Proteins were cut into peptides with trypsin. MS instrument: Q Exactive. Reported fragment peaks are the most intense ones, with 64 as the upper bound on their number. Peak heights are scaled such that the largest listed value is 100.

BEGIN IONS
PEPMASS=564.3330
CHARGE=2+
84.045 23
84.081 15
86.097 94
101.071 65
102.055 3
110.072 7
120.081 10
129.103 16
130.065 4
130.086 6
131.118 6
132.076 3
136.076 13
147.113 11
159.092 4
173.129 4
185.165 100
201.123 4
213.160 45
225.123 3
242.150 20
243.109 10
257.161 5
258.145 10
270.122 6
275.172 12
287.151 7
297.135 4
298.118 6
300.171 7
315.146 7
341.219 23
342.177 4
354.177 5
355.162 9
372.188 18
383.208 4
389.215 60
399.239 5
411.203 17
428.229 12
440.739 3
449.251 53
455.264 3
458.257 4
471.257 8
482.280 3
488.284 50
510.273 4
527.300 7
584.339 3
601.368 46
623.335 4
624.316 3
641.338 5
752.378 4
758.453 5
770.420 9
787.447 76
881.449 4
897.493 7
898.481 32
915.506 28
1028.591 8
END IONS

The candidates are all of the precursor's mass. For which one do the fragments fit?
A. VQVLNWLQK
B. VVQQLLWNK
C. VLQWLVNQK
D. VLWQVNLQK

Result: C, VLQWLVNQK.

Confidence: firm
Ions assigned: 185.165 is a2, 86.097 is immonium L/I, 787.447 is y6, 101.071 is immonium Q, 389.215 is y3, 488.284 is y4, 601.368 is y5, 213.160 is b2, 898.481 is y7-NH3, 915.506 is y7, 341.219 is b3, 84.045 is immonium Q-NH3, 242.150 is int. LQ, 372.188 is y3-NH3, 129.103 is y1-H2O, 84.081 is immonium K-NH3, 428.229 is int. LQW, 275.172 is y2, 147.113 is y1, 243.109 is int. NQ, 258.145 is y2-NH3, 770.420 is y6-NH3, 1028.591 is y8, 471.257 is y4-NH3, 300.171 is int. WL, 315.146 is int. QW, 527.300 is b4, 287.151 is int. QW-CO, 130.086 is y1-NH3, 399.239 is int. WLV, 257.161 is y2-H2O, 510.273 is b4-NH3, 159.092 is immonium W, 342.177 is int. VNQ, 458.257 is y7²⁺, 584.339 is y5-NH3, 455.264 is int. LVNQ